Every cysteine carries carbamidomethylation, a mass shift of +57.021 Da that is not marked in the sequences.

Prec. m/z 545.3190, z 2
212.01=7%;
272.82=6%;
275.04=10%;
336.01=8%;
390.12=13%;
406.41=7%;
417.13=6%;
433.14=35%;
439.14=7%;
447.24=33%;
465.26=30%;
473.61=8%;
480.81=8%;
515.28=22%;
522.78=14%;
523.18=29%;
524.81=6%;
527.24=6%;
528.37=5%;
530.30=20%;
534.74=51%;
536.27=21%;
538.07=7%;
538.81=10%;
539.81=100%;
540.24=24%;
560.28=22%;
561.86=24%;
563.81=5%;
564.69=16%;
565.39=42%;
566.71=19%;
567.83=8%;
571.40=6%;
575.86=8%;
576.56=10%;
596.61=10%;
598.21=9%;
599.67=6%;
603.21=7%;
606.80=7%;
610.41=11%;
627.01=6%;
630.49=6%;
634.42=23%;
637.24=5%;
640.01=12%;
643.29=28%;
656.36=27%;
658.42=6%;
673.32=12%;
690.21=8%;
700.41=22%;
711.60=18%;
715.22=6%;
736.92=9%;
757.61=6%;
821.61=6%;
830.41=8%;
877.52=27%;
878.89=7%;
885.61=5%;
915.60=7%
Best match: VIGFIIGGASR
Estimated confidence: 0.99
Modified residues: none | Calculated monoisotopic mass: 1088.6342 Da | Error: -9.9 ppm | Matched intensity: 25% | Bonds covered: 6 of 10 | Measured neutral mass: 1088.623 Da | Order not fixed by the main ion series: V1-I2, G3-F4, G8-S10
Identified fragments:
390.12,y4
417.13,b4
447.24,y5
530.30,b5
536.27,precursor-H2O++
560.28,y6
643.29,b6
656.36,y7-NH3
673.32,y7
700.41,b7
877.52,y9
915.60,b10

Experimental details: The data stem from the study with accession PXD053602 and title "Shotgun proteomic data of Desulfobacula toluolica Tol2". The sample originates from Desulfobacula toluolica Tol2. Conditions of this sample: strain: Tol2; material: cells. Enzymatic digestion was performed using trypsin. Instrument for these spectra: Bruker Daltonics amaZon series. Fragment m/z values are accurate only to about 0.5.